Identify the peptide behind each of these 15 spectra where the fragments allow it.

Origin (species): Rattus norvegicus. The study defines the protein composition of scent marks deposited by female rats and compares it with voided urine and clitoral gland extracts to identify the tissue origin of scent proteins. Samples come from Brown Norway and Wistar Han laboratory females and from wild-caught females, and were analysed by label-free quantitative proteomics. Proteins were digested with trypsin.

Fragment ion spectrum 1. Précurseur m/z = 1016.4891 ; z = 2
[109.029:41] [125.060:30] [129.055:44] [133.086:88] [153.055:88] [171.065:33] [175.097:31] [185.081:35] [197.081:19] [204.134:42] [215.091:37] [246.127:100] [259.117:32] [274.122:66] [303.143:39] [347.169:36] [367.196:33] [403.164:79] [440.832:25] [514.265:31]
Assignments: 204.134 y2 +GK | 367.196 y3 +Y | 514.265 y4 +F | 274.122 b2 +C[Carbamidomethyl]L | 403.164 b3 +E | 246.127 a2
Best match: C[Carbamidomethyl]LEVTGTDQSSNLIFYGK, probability 90%
Precursor error: +0.9 ppm
Bond coverage: 5 of 17
Taxon: Rattus norvegicus
Observed mass: 2030.964 Da

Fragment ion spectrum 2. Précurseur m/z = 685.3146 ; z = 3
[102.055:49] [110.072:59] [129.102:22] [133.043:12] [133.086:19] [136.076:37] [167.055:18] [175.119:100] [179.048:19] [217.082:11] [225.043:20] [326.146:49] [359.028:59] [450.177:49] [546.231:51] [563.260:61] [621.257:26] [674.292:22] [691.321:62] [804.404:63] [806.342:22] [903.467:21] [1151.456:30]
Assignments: 175.119 y1 +R | 450.177 y3 +C[Carbamidomethyl]D | 563.260 y4 +L | 691.321 y5 +Q | 804.404 y6 +L | 903.467 y7 +V | 546.231 b4 | 806.342 b6 +PY | 1151.456 b9 +SEE | 217.082 y3-NH3²⁺ | 674.292 y5-NH3 | 102.055 E immonium | 110.072 H immonium | 133.043 C(cam) immonium | 136.076 Y immonium
Best match: TSH[Carbamidomethyl]YPYSEEVLQLC[Carbamidomethyl]DR, probability 30%; else [Carbamidomethyl]-TSHYPYSEEVLQLC[Carbamidomethyl]DR, probability 20%
Observed mass: 2052.922 Da

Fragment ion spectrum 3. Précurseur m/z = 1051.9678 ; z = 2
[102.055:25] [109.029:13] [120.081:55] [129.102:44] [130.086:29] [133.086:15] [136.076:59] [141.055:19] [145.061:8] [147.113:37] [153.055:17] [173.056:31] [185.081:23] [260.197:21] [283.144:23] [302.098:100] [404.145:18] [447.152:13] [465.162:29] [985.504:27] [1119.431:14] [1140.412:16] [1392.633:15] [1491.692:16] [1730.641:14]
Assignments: 147.113 y1 +K | 260.197 y2 +L | 1392.633 y12 | 1491.692 y13 +V | 173.056 b2 +DG | 302.098 b3 +E | 465.162 b4 +Y | 1140.412 b9 | 1730.641 b15 | 129.102 y1-H2O | 130.086 y1-NH3 | 447.152 b4-H2O | 145.061 a2 | 102.055 E immonium | 120.081 F immonium | 136.076 Y immonium
Best match: DGEYFVEYDGGNTFNILK and a sodium ion in place of a proton (+21.982 Da), position not fixed by the fragments, probability 90%
Observed mass: 2101.921 Da

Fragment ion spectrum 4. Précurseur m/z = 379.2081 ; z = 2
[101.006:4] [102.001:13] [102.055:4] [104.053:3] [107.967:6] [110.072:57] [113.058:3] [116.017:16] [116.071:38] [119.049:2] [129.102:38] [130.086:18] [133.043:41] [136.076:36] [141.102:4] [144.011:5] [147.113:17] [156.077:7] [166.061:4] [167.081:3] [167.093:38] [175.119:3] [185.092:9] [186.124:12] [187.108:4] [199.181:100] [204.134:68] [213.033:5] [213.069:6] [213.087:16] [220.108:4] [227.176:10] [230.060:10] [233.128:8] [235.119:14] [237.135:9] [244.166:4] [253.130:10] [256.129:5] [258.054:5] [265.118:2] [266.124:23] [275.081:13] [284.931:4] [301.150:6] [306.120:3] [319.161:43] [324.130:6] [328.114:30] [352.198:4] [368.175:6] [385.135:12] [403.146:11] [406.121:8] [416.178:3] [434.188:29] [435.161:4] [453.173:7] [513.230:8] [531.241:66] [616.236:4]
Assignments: 147.113 y1 +K | 204.134 y2 +G | 319.161 y3 +D | 434.188 y4 +D | 531.241 y5 +P | 266.124 y5²⁺ | 227.176 b2 +LL | 129.102 y1-H2O | 130.086 y1-NH3 | 186.124 y2-H2O | 187.108 y2-NH3 | 301.150 y3-H2O | 416.178 y4-H2O | 513.230 y5-H2O | 199.181 a2 | 185.092 PD-CO internal | 213.087 PD internal | 328.114 PDD internal | 385.135 PDDG internal
Best match: LLPDDGK, probability 99%
Precursor error: -0.2 ppm
Bond coverage: 5 of 6
Observed mass: 756.402 Da

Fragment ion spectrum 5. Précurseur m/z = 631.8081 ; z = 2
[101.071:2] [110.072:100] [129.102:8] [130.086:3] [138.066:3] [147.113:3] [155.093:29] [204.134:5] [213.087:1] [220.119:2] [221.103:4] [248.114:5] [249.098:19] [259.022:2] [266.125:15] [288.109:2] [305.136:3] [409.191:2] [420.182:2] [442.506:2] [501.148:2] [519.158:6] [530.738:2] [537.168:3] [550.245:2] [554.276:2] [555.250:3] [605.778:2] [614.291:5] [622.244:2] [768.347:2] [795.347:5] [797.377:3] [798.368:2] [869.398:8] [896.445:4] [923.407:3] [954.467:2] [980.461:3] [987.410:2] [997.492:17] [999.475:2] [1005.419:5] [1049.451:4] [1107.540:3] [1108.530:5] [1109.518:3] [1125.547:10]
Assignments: 147.113 y1 +K | 204.134 y2 +G | 797.377 y7 | 896.445 y8 +V | 997.492 y9 +T | 1125.547 y10 +Q | 266.125 b2 +HQ | 129.102 y1-H2O | 130.086 y1-NH3 | 980.461 y9-NH3 | 1107.540 y10-H2O | 1108.530 y10-NH3 | 554.276 y10-H2O²⁺ | 248.114 b2-H2O | 249.098 b2-NH3 | 550.245 b10-NH3²⁺ | 101.071 Q immonium | 110.072 H immonium
Best match: HQTVLENTNGK with a sodium ion in place of a proton (+21.982 Da) (unlocalised), probability 90%
Observed mass: 1261.602 Da

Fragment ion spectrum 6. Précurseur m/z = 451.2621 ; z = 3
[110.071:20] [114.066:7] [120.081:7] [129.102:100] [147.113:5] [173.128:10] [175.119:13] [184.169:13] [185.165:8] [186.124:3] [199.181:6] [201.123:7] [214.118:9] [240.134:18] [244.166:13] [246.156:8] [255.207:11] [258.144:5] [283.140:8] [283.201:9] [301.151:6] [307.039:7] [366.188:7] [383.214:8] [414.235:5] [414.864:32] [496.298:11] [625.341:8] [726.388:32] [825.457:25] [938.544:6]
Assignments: 175.119 y1 +R | 246.156 y2 +A | 383.214 y3 +H | 496.298 y4 +L | 625.341 y5 +E | 726.388 y6 +T | 825.457 y7 +V | 938.544 y8 +I | 214.118 b2 +[Carbamidomethyl]-VG | 301.151 b3 +S | 414.235 b4 +L | 366.188 y3-NH3 | 283.140 b3-H2O | 129.102 a1 | 186.124 a2 | 173.128 SL-CO internal | 201.123 SL internal | 240.134 GSL-H2O internal | 258.144 GSL internal | 110.071 H immonium
Best match: [Carbamidomethyl]-VGSLIVTELHAR, probability 70%
Observed mass: 1350.764 Da

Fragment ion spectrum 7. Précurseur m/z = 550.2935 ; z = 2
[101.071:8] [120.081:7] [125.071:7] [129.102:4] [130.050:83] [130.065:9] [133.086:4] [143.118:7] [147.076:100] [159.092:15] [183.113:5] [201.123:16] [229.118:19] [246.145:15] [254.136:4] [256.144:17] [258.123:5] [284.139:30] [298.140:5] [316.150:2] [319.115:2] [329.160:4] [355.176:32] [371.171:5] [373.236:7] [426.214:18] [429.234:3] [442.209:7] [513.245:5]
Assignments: 147.076 y1 +Q | 246.145 y2 +V | 229.118 b2 +LD | 429.234 b4 +LS | 130.050 y1-NH3 | 201.123 a2 | 256.144 PW-CO internal | 258.123 WA internal | 284.139 PW internal | 298.140 DLS-H2O internal | 316.150 DLS internal | 329.160 WAA internal | 355.176 PWA internal | 371.171 SPW internal | 426.214 PWAA internal | 442.209 SPWA internal | 101.071 Q immonium | 159.092 W immonium
Best match: LDLSPWAAVQ, probability 65%
Observed mass: 1098.572 Da

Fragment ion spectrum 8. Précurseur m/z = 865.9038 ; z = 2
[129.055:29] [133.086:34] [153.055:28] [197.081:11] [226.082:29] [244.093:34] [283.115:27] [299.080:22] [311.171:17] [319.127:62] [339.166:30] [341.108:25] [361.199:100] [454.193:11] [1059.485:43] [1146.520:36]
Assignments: 361.199 y2 +WR | 1059.485 y9 | 1146.520 y10 +S | 244.093 b2 +EN | 226.082 b2-H2O | 339.166 b3-H2O | 454.193 b4-H2O
Best match: ENLDISPSEVNGDWR, probability 90%
Precursor error: +1.3 ppm
Bond coverage: 4 of 14
Taxon: Rattus norvegicus
Observed mass: 1729.793 Da

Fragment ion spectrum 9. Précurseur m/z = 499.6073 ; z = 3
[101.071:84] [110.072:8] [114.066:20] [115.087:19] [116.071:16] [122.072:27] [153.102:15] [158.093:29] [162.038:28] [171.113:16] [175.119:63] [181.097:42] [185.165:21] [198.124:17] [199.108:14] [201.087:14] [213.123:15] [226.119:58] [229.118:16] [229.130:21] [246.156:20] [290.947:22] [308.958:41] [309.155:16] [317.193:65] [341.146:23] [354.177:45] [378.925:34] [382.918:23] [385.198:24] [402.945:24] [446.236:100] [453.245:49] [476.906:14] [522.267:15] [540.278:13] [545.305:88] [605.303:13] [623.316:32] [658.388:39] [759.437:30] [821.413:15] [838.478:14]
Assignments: 175.119 y1 +R | 246.156 y2 +A | 317.193 y3 +A | 446.236 y4 +E | 545.305 y5 +V | 658.388 y6 +L | 759.437 y7 +T | 226.119 b2 +[Carbamidomethyl]-AP | 354.177 b3 +Q | 453.245 b4 +V | 540.278 b5 +S | 158.093 y1-NH3 | 229.130 y2-NH3 | 838.478 y8-H2O | 522.267 b5-H2O | 623.316 b6-H2O | 821.413 b8-H2O | 101.071 a1 | 198.124 a2 | 171.113 TP-CO internal | 181.097 TP-H2O internal | 199.108 TP internal | 201.087 EA internal | 229.118 VE internal
Best match: [Carbamidomethyl]-APQVSTPTLVEAAR, probability 75%
Observed mass: 1495.800 Da

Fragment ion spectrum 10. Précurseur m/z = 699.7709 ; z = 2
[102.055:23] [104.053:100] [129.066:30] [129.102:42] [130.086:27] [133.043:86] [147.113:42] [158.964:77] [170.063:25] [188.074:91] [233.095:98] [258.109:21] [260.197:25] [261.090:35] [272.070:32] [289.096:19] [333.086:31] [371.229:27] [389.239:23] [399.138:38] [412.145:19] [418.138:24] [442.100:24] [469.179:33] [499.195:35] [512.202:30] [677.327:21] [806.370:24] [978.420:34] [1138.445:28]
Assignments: 147.113 y1 +K | 260.197 y2 +L | 389.239 y3 +E | 677.327 y5 +C[Carbamidomethyl]Q | 806.370 y6 +E | 978.420 y8 +GD | 1138.445 y9 +C[Carbamidomethyl] | 261.090 b2 +ME | 129.102 y1-H2O | 130.086 y1-NH3 | 371.229 y3-H2O | 233.095 a2 | 258.109 QE internal | 289.096 C[Carbamidomethyl]Q internal | 333.086 C[Carbamidomethyl]GD internal | 418.138 EC[Carbamidomethyl]Q internal | 102.055 E immonium | 104.053 M immonium | 133.043 C(cam) immonium
Best match: MEC[Carbamidomethyl]GDEC[Carbamidomethyl]QELK, probability 99%
Precursor error: +0.8 ppm
Bond coverage: 7 of 10
Taxon: Rattus norvegicus
Observed mass: 1397.527 Da

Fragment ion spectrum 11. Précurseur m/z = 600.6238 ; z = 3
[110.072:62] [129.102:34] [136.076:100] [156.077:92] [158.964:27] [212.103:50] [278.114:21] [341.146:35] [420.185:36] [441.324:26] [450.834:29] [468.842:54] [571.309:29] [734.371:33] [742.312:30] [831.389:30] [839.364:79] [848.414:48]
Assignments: 156.077 y1 +H | 742.312 y6 | 839.364 y7 +P | 420.185 y7²⁺ | 571.309 b5 | 734.371 b6 +Y | 848.414 b7 +N | 831.389 b7-NH3 | 212.103 PN internal | 278.114 YN internal | 341.146 PNE internal | 110.072 H immonium | 136.076 Y immonium
Best match: KLAEEYNIPNENTQH, probability 90%
Precursor error: +0.5 ppm
Bond coverage: 6 of 14
Taxon: Rattus norvegicus
Observed mass: 1798.850 Da

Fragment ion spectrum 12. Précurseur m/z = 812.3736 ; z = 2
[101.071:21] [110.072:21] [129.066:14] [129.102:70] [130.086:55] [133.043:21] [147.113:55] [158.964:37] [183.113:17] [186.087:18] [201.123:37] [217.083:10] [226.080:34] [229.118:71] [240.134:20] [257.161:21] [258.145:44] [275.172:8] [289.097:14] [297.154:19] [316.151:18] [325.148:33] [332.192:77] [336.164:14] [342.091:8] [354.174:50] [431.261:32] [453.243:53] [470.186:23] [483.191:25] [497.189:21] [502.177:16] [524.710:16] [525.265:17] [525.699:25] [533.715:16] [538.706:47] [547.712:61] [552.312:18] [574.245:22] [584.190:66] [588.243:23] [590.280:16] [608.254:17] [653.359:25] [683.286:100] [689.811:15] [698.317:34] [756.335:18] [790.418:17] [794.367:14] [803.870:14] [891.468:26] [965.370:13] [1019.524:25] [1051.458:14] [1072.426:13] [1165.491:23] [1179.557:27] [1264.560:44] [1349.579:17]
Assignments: no ion series assigned
Best match: no confident match
Observed mass: 1622.733 Da

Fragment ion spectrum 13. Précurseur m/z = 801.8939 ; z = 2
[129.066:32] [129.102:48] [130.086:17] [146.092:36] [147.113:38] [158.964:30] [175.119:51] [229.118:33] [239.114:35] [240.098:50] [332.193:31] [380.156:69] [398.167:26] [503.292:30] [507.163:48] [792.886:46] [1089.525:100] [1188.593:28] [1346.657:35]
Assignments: 175.119 y1 +R | 503.292 y4 +SQL | 1089.525 y10 | 1188.593 y11 +V | 1346.657 y13 +GT | 239.114 b2-H2O | 240.098 b2-NH3 | 398.167 b4-NH3 | 792.886 prec-H2O²⁺
Best match: QQGTVGGQSQESQLR, probability 90%
Precursor error: -1.6 ppm
Bond coverage: 5 of 14
Observed mass: 1601.773 Da

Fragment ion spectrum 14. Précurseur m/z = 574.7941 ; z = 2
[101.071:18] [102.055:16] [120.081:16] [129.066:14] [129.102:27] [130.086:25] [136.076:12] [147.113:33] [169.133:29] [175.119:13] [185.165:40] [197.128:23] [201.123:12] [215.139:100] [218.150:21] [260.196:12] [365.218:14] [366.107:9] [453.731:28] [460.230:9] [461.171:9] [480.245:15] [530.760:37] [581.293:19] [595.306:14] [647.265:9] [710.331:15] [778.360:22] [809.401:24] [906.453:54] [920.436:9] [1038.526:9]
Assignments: 147.113 y1 +K | 260.196 y2 +L | 595.306 y5 +SPE[Cation:Na] | 710.331 y6 +D | 809.401 y7 +V | 906.453 y8 +P | 453.731 y8²⁺ | 129.102 y1-H2O | 130.086 y1-NH3 | 102.055 a1 | 215.139 a2 | 169.133 PV-CO internal | 197.128 PV internal | 647.265 PVDSPE[Cation:Na] internal
Best match: EIPVDSPELK + a sodium ion in place of a proton (+21.982 Da) (site open), probability 90%
Observed mass: 1147.574 Da

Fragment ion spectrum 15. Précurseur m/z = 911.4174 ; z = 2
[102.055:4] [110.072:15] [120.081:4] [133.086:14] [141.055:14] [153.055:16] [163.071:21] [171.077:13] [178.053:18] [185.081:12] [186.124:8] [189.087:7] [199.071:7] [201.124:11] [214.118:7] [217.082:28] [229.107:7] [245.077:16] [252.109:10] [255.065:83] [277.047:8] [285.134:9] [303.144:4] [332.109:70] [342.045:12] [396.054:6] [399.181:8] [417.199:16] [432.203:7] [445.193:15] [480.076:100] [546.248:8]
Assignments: 163.071 y2 +SG | 217.082 b2 +TD | 332.109 b3 +D | 445.193 b4 +I | 199.071 b2-H2O | 189.087 a2 | 417.199 a4 | 399.181 FHN internal | 432.203 FFH internal | 546.248 FFHN internal | 102.055 E immonium | 110.072 H immonium | 120.081 F immonium
Best match: TDDIIFFHNVNVDESG, probability 65%
Observed mass: 1820.820 Da